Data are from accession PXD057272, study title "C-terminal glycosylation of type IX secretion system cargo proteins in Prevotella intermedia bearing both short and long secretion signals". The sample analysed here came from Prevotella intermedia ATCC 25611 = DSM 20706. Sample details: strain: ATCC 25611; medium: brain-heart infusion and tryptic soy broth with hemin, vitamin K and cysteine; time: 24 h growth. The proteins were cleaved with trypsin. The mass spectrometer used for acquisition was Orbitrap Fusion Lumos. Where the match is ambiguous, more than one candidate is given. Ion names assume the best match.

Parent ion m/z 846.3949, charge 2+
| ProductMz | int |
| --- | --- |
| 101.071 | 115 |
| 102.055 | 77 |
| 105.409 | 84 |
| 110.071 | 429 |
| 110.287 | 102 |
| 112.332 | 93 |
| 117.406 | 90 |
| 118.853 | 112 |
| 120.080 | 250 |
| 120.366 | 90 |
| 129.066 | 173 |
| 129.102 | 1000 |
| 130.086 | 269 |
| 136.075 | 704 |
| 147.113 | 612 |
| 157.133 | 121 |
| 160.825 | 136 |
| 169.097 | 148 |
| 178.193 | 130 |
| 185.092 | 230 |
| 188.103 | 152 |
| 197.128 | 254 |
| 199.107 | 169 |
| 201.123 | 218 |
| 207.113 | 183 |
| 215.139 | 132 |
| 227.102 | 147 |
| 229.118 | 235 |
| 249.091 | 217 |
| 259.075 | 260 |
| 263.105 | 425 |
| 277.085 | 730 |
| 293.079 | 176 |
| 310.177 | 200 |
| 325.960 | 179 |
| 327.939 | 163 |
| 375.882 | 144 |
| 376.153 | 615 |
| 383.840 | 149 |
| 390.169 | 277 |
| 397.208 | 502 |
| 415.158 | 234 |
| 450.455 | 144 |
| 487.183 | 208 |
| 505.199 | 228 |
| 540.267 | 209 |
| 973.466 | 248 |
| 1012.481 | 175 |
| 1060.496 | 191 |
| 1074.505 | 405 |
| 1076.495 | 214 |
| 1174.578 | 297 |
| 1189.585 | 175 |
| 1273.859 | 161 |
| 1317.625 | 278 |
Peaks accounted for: {"y1": 147.113, "y2": 310.177, "y3": 397.208, "y4": 540.267, "y8": 973.466, "y9": 1074.505, "b2": 277.085, "b3": 376.153, "b4": 505.199, "y1-18": 129.102, "y1-17": 130.086, "b2-18": 259.075, "b4-18": 487.183, "a2": 249.091, "int(IT-18)": 197.128, "int(EV-28)": 201.123, "int(IT)": 215.139, "int(EV)": 229.118, "imm(E)": 102.055, "imm(F)": 120.080, "imm(Y)": 136.075}
Best candidate: M[Oxidation]EVEITTANFE[Methyl]SYK (prob. 0.90)
Calculated monoisotopic mass: 1690.7760 Da; Share of listed intensity explained: 55%; Bonds covered: 9 of 13; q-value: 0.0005; From protein: Thioredoxin (trxA, A0A0H5B082); Taxon: Prevotella intermedia; Observed mass: 1690.775 Da; Order not fixed by the main ion series: M1-E2, T7-F10